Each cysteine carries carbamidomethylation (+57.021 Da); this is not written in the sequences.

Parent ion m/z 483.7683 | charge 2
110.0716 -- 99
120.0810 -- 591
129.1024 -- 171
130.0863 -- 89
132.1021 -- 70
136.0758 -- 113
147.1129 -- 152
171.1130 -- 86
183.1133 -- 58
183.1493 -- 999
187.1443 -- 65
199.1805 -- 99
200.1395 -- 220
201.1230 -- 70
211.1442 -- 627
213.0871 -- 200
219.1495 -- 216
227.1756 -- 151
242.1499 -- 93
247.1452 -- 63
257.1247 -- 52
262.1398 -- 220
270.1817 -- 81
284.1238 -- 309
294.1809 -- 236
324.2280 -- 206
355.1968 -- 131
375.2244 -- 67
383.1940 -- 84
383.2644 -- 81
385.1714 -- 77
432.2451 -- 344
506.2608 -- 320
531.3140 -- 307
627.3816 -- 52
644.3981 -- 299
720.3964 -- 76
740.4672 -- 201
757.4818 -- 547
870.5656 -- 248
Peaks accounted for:
m/z 147.1129: y1+
m/z 294.1809: y2+
m/z 506.2608: y4+
m/z 720.3964: y6+
m/z 247.1452: b2+
m/z 129.1024: y1-H2O+
m/z 130.0863: y1-NH3+
m/z 219.1495: a2+
m/z 120.0810: imm(F)
Rank 1: VFTIPDFK
Certainty: 0.98
Modified residues: none
Molecular formula: C48H71N9O12
Monoisotopic mass: 965.5222 Da
Precursor error: -0.2 ppm
Share of listed intensity explained: 23%
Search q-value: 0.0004
Source protein: Lethal(2) giant larvae protein homolog SRO7 (SRO7, Q12038)
Position in protein: 838-845
Species: Saccharomyces cerevisiae
Neutral mass: 965.522 Da
Stretches of unproven order: V1-F2, T3-I4, P5-D6

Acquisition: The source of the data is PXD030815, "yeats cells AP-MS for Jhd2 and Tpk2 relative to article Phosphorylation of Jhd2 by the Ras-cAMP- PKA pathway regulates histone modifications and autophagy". The sample originates from Saccharomyces cerevisiae. Sample conditions: material: affinity-purified protein complexes from cell lysate; medium: YPD rich medium; time: grown to OD600 1.0; extract: anti-FLAG or IgG bead affinity purification, on-bead trypsin digest. Cleaved with trypsin. The peptide ions were fragmented by HCD; the mass spectrometer was Q Exactive HF.